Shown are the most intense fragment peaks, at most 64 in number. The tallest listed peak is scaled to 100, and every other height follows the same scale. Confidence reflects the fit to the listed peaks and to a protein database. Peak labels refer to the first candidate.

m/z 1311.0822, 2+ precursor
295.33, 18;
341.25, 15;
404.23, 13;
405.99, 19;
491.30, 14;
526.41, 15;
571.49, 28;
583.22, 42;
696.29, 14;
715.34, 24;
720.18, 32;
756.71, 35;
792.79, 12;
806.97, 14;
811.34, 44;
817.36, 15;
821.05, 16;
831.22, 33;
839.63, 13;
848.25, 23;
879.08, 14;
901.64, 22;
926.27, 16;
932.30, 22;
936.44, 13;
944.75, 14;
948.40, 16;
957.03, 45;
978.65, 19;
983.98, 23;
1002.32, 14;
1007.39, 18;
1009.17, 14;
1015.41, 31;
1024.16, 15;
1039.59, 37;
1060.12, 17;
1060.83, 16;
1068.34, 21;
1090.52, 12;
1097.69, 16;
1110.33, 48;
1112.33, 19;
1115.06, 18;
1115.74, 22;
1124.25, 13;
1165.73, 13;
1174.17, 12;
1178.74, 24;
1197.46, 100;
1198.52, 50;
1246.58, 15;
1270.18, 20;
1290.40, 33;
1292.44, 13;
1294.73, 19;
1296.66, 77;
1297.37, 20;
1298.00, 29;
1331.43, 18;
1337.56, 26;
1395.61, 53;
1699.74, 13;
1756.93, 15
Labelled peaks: 1197.46 [y11], 1296.66 [y12], 1395.61 [y13], 1198.52 [y11 M+1], 1110.33 [y10], 811.34 [y7], 583.22 [y5], 720.18 [b6-NH3], 848.25 [b7-NH3], 948.40 [b8-H2O], 696.29 [y6], 879.08 [y16++]
Call: YSEENNQTEMVVSGEIDIYGSEK
Confidence: 0.90
Molecular formula: C110H169N27O45S; Theoretical neutral mass: 2620.1487 Da; Matched intensity: 34%; Bonds covered: 8 of 22; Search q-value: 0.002; Source protein: Anti-sigma factor antagonist (HMPREF0389_01180, D6GSU3); Residues: 9-31; Species: Filifactor alocis; Neutral mass: 2620.150 Da

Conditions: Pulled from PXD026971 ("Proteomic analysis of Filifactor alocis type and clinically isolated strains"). The sample was prepared from Filifactor alocis. The study compares the whole proteomes of a Filifactor alocis reference strain and nine clinical oral isolates by label-free quantification, in triplicate cultures per strain. Strains carrying the RTX toxin gene ftxA are compared with strains lacking it. The sample: material: cells; medium: fastidious anaerobe agar; time: 3 days; extract: tryptic digest (PreOmics iST). Digestion: trypsin. Instrument: Orbitrap Fusion (fragmentation by HCD). Low-resolution MS/MS; allow 0.5 m/z on fragment masses.